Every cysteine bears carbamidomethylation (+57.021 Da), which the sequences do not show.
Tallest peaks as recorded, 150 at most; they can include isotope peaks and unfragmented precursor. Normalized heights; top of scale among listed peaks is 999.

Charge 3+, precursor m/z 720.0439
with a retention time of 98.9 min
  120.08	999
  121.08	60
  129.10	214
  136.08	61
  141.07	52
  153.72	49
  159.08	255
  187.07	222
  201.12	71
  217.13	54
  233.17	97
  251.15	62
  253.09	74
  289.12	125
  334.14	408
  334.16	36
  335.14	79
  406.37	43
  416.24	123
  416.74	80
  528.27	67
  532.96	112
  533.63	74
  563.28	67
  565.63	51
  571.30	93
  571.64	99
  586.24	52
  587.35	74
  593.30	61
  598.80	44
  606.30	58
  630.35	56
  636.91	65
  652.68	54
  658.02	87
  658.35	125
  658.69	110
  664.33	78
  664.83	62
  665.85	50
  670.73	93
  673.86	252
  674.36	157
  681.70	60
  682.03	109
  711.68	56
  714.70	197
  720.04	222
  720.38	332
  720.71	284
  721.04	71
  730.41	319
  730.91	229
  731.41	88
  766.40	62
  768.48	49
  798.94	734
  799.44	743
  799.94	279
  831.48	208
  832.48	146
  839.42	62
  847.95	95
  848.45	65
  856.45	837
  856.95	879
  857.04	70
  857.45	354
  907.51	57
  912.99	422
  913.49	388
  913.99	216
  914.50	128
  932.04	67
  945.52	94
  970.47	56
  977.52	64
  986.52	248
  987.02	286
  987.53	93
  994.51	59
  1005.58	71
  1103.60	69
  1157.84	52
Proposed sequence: DAFIDHLSRSANPFVRELA, 90%
Precursor mass error: +6.1 ppm
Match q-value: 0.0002
Protein match: LOW QUALITY PROTEIN: myosin-I heavy chain-like (LOC113506694, A0A7E5WYR6)
Residues: 517-535
Species: Trichoplusia ni
Neutral mass: 2157.110 Da
Fragment assignments:
imm F 120.08
y15++ iso1 856.95
y15++ 856.45
y14++ iso1 799.44
y14++ 798.94
y16++ 912.99
b3 334.14
y16++ iso1 913.49
y15++ iso2 857.45
precursor+++ iso1 720.38
y13++ 730.41
y17++ iso1 987.02
precursor+++ iso2 720.71
y14++ iso2 799.94
a2 159.08
y12++ 673.86
y17++ 986.52
y13++ iso1 730.91
precursor+++ 720.04
b2 187.07
y16++ iso2 913.99
y7 831.48
y12++ iso1 674.36
y7 iso1 832.48
y16++ iso3 914.50
y17+++ iso1 658.35
y7++ 416.24
y17+++ iso2 658.69
y18+++ iso1 682.03
y8 945.52
y17++ iso2 987.53
y13++ iso2 731.41
y17+++ 658.02
y7++ iso1 416.74
b3 iso1 335.14
b12++ 664.33
internal DH 253.09
y5 587.35
internal LS 201.12
precursor+++ iso3 721.04
b10-NH3++ 563.28
b9++ 528.27
y17-H2O++ 977.52
internal HL 251.15
b12++ iso1 664.83
y18+++ 681.70
imm F iso1 121.08
y11++ 630.35

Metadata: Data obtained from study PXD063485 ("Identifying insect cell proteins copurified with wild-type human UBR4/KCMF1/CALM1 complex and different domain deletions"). Species sampled: Trichoplusia ni. Complexes overexpressed in High Five cells, purified by HisTrap and size-exclusion chromatography; in-solution urea denaturation, DTT/IAA, digestion with trypsin, LysC or AspN (semi-specific N-terminal search); Orbitrap Exploris 480. Protease for the digest: Asp-N. Fragmentation: HCD; instrument: Orbitrap Exploris 480.